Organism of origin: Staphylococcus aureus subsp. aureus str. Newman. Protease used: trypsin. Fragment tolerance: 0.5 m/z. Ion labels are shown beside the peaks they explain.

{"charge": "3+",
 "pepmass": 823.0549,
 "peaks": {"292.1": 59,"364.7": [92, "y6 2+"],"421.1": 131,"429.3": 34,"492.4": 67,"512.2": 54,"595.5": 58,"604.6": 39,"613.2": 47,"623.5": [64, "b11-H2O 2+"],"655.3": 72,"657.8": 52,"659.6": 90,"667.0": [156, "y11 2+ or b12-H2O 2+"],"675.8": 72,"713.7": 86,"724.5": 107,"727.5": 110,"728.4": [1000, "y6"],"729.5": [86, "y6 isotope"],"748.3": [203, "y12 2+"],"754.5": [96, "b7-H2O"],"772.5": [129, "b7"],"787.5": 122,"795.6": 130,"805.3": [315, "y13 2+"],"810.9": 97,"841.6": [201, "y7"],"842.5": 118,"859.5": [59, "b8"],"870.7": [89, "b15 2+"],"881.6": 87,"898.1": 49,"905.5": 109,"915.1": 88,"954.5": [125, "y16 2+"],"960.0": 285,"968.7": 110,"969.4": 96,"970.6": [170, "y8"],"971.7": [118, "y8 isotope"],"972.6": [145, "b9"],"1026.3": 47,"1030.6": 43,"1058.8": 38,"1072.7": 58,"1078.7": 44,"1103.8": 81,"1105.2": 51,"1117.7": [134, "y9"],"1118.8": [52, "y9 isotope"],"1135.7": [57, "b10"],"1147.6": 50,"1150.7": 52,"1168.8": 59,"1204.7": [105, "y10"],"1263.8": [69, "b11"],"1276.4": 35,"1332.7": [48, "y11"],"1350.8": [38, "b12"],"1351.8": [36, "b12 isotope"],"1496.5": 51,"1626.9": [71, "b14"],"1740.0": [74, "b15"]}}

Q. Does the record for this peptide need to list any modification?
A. Yes. Mods: a heavy SILAC label on R21.

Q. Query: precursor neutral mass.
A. By the relation M = (m/z − 1.00728) × 3, M is 2466.143 Da.

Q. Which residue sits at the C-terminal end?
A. That is arginine (R).

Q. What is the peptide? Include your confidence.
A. TNQDTVLSIYQSFELPEDDSR(+10) (confidence 99%)

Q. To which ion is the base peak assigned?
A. m/z 728.4, ion y6, the last 6 residues (PEDDSR), charge 1+.

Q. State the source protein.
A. Thioredoxin (NCTC8317_01881, A0AB74Q5Q8), residues 23 to 43; number of other genes with the same peptide: 5.

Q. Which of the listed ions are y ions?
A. y6, y7, y8, y9, y10, y11, y12, y13 and y16.

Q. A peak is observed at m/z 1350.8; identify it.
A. m/z 1350.8 = b12; the first 12 residues (TNQDTVLSIYQS), charge 1+.